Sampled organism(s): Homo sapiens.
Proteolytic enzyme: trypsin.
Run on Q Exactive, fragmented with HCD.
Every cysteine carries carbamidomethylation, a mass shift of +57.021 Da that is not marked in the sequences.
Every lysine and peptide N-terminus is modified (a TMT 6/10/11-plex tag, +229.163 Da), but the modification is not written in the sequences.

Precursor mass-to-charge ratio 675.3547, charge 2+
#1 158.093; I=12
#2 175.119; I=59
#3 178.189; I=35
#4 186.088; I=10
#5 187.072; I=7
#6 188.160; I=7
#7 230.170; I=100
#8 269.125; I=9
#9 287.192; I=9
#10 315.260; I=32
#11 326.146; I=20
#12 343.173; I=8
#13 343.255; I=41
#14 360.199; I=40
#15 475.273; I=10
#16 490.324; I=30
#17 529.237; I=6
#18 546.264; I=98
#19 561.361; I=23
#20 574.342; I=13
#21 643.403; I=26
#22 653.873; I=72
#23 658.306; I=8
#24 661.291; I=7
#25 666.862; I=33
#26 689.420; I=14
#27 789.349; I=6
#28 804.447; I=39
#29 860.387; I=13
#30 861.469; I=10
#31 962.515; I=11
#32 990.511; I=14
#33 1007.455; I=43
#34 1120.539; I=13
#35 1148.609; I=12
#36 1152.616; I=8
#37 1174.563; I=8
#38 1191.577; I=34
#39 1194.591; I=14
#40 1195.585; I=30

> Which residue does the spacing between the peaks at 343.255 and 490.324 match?
Observed 147.069, residue mass 147.068, matched to phenylalanine (F).

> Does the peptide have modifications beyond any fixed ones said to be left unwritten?
No modification to report.

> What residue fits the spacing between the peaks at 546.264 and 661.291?
A residue mass of 115.027, that of aspartate (D), matches the observed gap of 115.027.

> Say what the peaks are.
  158.093 y1-NH3
  175.119 y1
  186.088 internal GQ
  187.072 internal GE
  230.170 cleaved tag
  315.260 a1
  343.173 y3-NH3
  343.255 b1
  360.199 y3
  490.324 b2
  529.237 y5-NH3
  546.264 y5
  561.361 b3
  661.291 y6
  689.420 b4
  789.349 y7
  804.447 b5
  860.387 y8
  861.469 b6
  962.515 a7
  990.511 b7
  1007.455 y9

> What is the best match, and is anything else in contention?
* IFAQDGEGQR (confidence 99%)

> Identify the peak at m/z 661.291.
The signal at m/z 661.291 is annotated y6: the last 6 residues (DGEGQR), charge 1+.

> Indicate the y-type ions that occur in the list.
y1, y3, y5, y6, y7, y8 and y9.